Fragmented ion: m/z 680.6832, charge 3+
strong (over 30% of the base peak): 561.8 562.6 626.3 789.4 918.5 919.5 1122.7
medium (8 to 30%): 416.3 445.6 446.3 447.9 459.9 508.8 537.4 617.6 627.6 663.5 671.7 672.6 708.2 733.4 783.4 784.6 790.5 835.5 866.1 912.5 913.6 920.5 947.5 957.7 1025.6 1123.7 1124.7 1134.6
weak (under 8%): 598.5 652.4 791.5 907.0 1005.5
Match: C(+57.02)RVPIYEPLEMDKVYK, probability 99%
Monoisotopic mass: 2039.0220 Da
Bond coverage: 12 of 15
Protein: 5'-nucleotidase (Nt5e, Q61503)
Residues: 481-496
Species: Mus musculus
Precursor neutral mass: 2039.028 Da
Order not shown by the fragments: R2-V3, P4-I5, K13-V14
Peak assignments: 416.3 (b3), 459.9 (b7^2+), 537.4 (y4), 561.8 (y9^2+), 598.5 (a5), 626.3 (y10^2+ or b5), 627.6 (y15^3+), 652.4 (y5), 708.2 (y11^2+), 783.4 (y6), 789.4 (b6), 790.5 (b6 isotope), 866.1 (b14^2+), 912.5 (y7), 913.6 (y7 isotope), 918.5 (b7), 919.5 (b7 isotope), 947.5 (b15^2+), 1025.6 (y8), 1122.7 (y9), 1123.7 (y9 isotope)

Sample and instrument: The sample was sourced from Mus musculus. Sample details: strain: 4T1; material: extracellular vesicles; treatment: vehicle (cremophor); time: 72 h; medium: EV-depleted medium with 5% FBS. Acquired on LTQ Orbitrap Elite. Low-resolution MS/MS; allow 0.5 m/z on fragment masses.